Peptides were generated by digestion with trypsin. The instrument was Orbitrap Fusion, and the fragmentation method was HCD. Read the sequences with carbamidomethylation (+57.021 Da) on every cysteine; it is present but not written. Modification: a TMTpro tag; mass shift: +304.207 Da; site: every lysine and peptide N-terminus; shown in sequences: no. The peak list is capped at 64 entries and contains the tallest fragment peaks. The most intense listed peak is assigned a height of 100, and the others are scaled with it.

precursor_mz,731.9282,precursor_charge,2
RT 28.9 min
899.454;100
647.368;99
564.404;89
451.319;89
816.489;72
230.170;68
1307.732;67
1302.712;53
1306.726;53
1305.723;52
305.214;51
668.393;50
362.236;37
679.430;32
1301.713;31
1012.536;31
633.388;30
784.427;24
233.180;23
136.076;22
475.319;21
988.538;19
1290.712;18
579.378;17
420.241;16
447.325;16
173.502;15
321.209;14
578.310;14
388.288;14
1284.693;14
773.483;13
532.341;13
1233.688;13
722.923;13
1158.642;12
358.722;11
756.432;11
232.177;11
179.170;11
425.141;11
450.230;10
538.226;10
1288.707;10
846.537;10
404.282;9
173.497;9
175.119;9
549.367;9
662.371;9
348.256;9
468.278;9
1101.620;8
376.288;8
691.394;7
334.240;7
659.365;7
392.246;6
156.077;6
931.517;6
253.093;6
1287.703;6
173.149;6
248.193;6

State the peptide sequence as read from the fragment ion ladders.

The precursor ion (m/z 731.9282, charge 2+) has a neutral mass of 1461.842 Da.

The y-ion series, read from the C-terminus, with a start of 19.018 (water plus a proton):
y1 451.319: +432.301 = K(+304.21)
y2 564.404: +113.085 = L/I
y3 679.430: +115.026 = D
y4 816.489: +137.059 = H
y5 931.517: +115.028 = D
y6 988.538: +57.021 = G
y7 1101.620: +113.082 = L/I
Remainder from the last y ion to MH+: 361.23 = G with the terminal +304.21

b ions read from the N-terminal end; the starting point is a proton (1.007):
b1 362.236: +361.229 = G with the terminal +304.21
b2 475.319: +113.083 = L/I
b3 532.341: +57.022 = G
b4 647.368: +115.027 = D
b5 784.427: +137.059 = H
b6 899.454: +115.027 = D
b7 1012.536: +113.082 = L/I
MH+ minus water minus the last b ion: 432.30 = K(+304.21)

For the matched peptide, GLGDHDLK, the calculated mass is 1461.844 Da. These steps cannot tell L from I.

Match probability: 99%
Ion assignments: {"451.32": "y1", "564.40": "y2", "679.43": "y3", "816.49": "y4", "931.52": "y5", "988.54": "y6", "1101.62": "y7", "362.24": "b1", "475.32": "b2", "532.34": "b3", "647.37": "b4", "784.43": "b5", "899.45": "b6", "450.23": "b6^2+", "1012.54": "b7", "334.24": "a1", "447.33": "a2", "756.43": "a5", "722.92": "p-18^2+", "253.09": "int(DH)", "425.14": "int(GDHD)", "305.21": "tag ion"}